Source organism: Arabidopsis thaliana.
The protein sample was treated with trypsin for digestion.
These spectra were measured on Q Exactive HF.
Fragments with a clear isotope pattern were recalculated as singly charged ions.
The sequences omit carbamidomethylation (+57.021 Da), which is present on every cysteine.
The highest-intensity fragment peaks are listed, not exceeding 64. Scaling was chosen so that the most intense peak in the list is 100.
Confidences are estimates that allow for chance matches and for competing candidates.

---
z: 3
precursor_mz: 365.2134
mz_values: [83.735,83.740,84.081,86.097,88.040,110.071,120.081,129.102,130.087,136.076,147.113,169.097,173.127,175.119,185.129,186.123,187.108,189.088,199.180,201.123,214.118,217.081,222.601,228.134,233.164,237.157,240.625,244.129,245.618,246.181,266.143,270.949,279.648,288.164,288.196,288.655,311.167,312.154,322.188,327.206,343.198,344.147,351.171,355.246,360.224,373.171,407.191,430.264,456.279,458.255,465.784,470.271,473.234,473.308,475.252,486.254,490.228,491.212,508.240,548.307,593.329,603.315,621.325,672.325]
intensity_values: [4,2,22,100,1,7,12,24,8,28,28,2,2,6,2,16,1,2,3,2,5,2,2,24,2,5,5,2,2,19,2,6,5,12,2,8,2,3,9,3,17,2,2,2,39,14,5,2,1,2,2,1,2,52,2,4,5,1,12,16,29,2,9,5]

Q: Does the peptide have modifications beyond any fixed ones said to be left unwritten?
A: Modifications to report: none.

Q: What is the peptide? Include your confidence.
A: YKDTLINVK, 99%

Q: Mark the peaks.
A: 147.113 = y1; 246.181 = y2; 360.224 = y3; 473.308 = y4; 237.157 = y4++; 465.784 = y8++; 407.191 = b3; 508.240 = b4; 621.325 = b5; 311.167 = b5++; 129.102 = y1-H2O; 130.087 = y1-NH3; 343.198 = y3-NH3; 456.279 = y4-NH3; 490.228 = b4-H2O; 491.212 = b4-NH3; 245.618 = b4-H2O++; 603.315 = b5-H2O; 593.329 = a5; 186.123 = NV-CO internal; 189.088 = DT-CO internal; 214.118 = NV internal; 217.081 = DT internal; 228.134 = IN internal; 244.129 = KD internal; 84.081 = imm K-NH3; 86.097 = imm L/I; 88.040 = imm D; 136.076 = imm Y

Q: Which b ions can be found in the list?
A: b3, b4 and b5.

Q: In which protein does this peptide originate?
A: Acetyl-CoA carboxylase 1 (ACC1, Q38970), residues 1540 to 1548; the same sequence is also encoded elsewhere (other genes: 3).

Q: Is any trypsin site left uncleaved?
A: The chain stayed uncut after K2, which makes 1.